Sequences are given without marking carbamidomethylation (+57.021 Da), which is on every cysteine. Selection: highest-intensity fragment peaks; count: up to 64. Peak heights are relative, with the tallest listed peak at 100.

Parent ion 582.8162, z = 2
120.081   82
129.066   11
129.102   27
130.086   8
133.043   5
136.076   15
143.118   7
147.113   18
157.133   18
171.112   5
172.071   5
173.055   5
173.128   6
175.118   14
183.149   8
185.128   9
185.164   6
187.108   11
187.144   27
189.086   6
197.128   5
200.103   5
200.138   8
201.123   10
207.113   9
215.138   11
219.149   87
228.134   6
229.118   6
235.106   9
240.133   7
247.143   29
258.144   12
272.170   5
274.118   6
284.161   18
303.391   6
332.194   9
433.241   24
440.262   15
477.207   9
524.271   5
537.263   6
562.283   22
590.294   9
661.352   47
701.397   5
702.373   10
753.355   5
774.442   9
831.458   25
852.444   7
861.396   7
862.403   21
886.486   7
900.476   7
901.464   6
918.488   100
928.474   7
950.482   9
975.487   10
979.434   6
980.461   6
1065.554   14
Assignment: VFSGIVETGQK
Posterior probability: 65%
Close rivals: VFSGLVETGQK (prob. 30%)
Mass alone cannot separate the I and L versions.
Fragment annotation, assuming the first:
120.08 → immonium F
129.10 → y1-H2O
130.09 → y1-NH3
143.12 → internal GI-CO
147.11 → y1
171.11 → internal GI
201.12 → internal VE-CO
207.11 → internal FS-CO
219.15 → a2
229.12 → internal VE
235.11 → internal FS
247.14 → b2
258.14 → y2-NH3
332.19 → y3
433.24 → y4
524.27 → y10-H2O^2+
562.28 → y5
661.35 → y6
774.44 → y7
831.46 → y8
900.48 → y9-H2O
901.46 → y9-NH3
918.49 → y9
1065.55 → y10

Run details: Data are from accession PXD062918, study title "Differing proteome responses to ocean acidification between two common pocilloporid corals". This one is from Stylophora pistillata. Conditions of this sample: material: whole body tissue; treatment: seawater pCO2 ~480 ppm (control); time: 62 days; medium: seawater at 28 C; method: Q Exactive HF, label-free. Digestion of the proteins employed trypsin. How were the ions fragmented? By HCD.